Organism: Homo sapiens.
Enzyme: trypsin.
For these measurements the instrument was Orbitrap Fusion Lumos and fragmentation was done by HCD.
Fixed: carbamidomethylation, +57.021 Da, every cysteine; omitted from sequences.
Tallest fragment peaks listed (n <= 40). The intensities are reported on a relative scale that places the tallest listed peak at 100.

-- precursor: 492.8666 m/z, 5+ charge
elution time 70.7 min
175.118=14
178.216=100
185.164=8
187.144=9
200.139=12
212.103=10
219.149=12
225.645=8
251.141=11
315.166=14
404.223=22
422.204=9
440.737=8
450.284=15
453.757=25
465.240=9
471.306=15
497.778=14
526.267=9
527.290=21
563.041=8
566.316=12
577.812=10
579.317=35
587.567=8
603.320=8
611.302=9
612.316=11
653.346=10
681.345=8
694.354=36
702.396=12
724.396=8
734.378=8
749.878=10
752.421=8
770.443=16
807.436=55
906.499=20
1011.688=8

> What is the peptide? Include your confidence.
AKDPFAHLPK(gg)STFVLDEFKR
Conf.: high, 99%

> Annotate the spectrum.
y1 = 175.12; b2 = 200.14; y3++ = 225.65; b3 = 315.17; y6++ = 404.22; b8++ = 440.74; y3 = 450.28; y7++ = 453.76; y8++ = 527.29; y9++ = 577.81; y4 = 579.32; b6-H2O = 612.32; y5 = 694.35; y6 = 807.44; y7 = 906.50

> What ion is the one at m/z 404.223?
Ion y6++ is the peak at m/z 404.223: the last 6 residues (LDEFKR), charge 2+.

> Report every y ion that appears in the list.
y1, y3, y4, y5, y6, y7, y8 and y9.

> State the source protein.
Elongation factor 1-gamma (EEF1G, P26641), residues 276 to 295.